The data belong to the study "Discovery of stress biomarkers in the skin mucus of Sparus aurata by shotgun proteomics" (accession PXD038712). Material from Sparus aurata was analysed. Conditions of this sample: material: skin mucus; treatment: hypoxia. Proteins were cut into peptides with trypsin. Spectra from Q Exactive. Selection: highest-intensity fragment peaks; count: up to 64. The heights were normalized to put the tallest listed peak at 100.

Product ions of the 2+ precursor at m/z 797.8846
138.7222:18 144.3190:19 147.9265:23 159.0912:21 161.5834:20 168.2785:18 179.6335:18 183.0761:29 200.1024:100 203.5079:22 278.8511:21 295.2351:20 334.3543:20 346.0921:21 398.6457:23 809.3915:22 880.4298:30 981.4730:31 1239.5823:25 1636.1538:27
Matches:
1) AQIWDTAGQER(cit)YR (0.80)
2) AQIWDTAGQERYR(cit) (0.05)
Localization is not certain.
Precursor neutral mass: 1593.755 Da
Peaks accounted for (first sequence): 159.0912 is immonium W, 183.0761 is b2-NH3, 200.1024 is b2, 809.3915 is y6, 880.4298 is y7, 981.4730 is y8, 1239.5823 is b11-H2O